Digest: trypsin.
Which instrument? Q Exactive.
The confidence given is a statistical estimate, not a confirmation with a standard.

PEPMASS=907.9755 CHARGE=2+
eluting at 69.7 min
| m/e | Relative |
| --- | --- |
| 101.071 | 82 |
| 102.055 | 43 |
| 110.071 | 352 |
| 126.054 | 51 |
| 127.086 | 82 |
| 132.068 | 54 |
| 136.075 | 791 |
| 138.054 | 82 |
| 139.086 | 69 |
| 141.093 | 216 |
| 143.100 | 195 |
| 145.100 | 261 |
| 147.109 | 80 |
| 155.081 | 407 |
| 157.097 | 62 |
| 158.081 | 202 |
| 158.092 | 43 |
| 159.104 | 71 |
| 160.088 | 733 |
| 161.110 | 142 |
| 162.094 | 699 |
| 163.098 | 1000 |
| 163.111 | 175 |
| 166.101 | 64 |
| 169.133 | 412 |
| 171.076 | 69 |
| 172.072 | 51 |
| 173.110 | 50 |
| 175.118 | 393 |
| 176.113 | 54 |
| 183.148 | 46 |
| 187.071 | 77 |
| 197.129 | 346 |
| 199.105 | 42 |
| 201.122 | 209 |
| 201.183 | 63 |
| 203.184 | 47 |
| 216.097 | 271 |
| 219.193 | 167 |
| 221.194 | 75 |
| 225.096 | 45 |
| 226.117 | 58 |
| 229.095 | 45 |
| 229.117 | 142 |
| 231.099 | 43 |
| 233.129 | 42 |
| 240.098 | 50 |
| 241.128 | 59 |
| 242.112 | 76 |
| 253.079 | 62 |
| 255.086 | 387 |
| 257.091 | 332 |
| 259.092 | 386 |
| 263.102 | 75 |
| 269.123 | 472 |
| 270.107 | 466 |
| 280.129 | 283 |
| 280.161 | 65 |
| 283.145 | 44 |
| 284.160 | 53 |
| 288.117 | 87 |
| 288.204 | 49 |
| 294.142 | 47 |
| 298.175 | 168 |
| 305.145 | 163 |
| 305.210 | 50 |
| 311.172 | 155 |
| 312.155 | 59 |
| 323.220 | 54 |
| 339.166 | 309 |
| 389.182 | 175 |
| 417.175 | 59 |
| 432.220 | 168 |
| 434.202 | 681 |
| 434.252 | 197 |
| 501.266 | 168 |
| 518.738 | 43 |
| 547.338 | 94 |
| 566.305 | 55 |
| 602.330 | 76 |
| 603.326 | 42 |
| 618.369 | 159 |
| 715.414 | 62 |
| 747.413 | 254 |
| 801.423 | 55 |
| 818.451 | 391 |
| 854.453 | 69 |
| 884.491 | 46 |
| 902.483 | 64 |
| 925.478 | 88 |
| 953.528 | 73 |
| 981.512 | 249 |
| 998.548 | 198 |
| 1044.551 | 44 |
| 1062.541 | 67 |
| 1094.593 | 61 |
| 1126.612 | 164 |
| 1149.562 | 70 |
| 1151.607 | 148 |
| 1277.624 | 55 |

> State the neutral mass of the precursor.
By the relation M = (m/z − 1.00728) × 2, M is 1813.936 Da.

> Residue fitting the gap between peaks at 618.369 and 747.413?
A residue mass of 129.043, that of glutamate (E), matches the observed gap of 129.044.

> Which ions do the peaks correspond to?
305.145 is y3; 501.266 is y5; 434.252 is b1; 547.338 is b2; 618.369 is b3; 747.413 is b4; 818.451 is b5; 981.512 is b6; 1094.593 is b7; 1151.607 is b8; 187.071 is y2-NH3; 288.117 is y3-NH3; 102.055 is imm(E); 136.075 is imm(Y); 305.210 is whole tag

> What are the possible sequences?
(itraq8)-EIAEAYLGYPVTNA
Match confidence: very high
Competing matches: nothing close

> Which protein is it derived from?
Heat shock 70 kDa protein 1A (HSPA1A, P0DMV8), residues 129 to 142.

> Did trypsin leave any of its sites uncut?
No.

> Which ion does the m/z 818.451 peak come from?
The m/z 818.451 peak is b5, meaning the first 5 residues (EIAEA), charge 1+.

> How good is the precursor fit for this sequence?
The error is -2.2 ppm, given a calculated m/z of 907.9775.